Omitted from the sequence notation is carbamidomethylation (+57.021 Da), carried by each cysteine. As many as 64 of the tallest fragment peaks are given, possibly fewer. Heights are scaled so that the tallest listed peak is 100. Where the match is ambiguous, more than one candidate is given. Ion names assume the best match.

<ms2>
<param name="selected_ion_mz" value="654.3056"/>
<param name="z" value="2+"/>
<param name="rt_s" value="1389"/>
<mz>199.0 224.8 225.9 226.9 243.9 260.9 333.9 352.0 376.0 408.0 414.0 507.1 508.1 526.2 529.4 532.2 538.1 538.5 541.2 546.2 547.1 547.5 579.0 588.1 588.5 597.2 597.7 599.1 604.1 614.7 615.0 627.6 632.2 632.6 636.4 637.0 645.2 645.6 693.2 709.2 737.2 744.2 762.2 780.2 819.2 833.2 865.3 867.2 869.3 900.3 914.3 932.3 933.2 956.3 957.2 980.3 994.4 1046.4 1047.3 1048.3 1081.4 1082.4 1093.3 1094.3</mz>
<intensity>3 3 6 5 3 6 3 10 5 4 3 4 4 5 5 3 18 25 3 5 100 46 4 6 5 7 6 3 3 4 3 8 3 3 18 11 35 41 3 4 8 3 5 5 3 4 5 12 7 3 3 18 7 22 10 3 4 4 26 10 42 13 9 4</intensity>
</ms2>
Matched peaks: {"y2 +KN": 260.9, "y3 +D": 376.0, "y5 +GL": 546.2, "y6 +Y": 709.2, "y7 +C": 869.3, "y8 +S": 956.3, "y9 +H": 1093.3, "y9++": 547.1, "b3 +TLH": 352.0, "b5 +SC": 599.1, "b6 +Y": 762.2, "b7 +G": 819.2, "b8 +L": 932.3, "b9 +D": 1047.3, "y9-H2O++": 538.1, "b6-H2O": 744.2, "b8-H2O": 914.3, "prec-H2O++": 645.6, "b8 isotope": 933.2, "y8 isotope": 957.2, "b9 isotope": 1048.3, "y9 isotope": 1094.3}
Suggested sequence: TLHSCYGLDKN
Match confidence: high
PTMs: only the fixed ones | Elemental formula: C55H86N16O19S | Backbone bonds with an ion: 8 of 10 | Neutral mass: 1306.597 Da | Order not fixed by the main ion series: T1-L2, K10-N11

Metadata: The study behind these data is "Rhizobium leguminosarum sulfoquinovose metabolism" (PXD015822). Source organism: Rhizobium cf. leguminosarum. Sample conditions: material: whole cell lysate; treatment: sulfoquinovose. The enzyme used for digestion was trypsin. Data were collected with CID fragmentation on LTQ Orbitrap Elite. Expect fragment mass errors of up to 0.5 m/z.